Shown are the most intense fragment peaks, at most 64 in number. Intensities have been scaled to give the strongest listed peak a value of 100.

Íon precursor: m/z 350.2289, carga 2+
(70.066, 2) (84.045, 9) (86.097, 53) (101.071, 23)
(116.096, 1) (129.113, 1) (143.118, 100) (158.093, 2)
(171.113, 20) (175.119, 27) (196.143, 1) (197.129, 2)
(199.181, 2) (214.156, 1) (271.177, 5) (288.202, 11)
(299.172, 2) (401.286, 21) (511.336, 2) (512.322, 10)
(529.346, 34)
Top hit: AVGALLR
How sure: likely
Runners-up: AVGAILR - long shot
Mass alone cannot separate the I and L versions.
Precursor neutral mass: 698.443 Da
Fragment ions (best match):
m/z 86.097: L/I immonium
m/z 129.113: R immonium
m/z 143.118: a2
m/z 158.093: y1-NH3
m/z 171.113: b2
m/z 175.119: y1
m/z 271.177: y2-NH3
m/z 288.202: y2
m/z 299.172: b4
m/z 401.286: y3
m/z 512.322: y5-NH3
m/z 529.346: y5

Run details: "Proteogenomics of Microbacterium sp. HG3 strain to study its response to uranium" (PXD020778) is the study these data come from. Source organism: Microbacterium sp. Peptides were generated by digestion with trypsin. Data acquired on Q Exactive HF.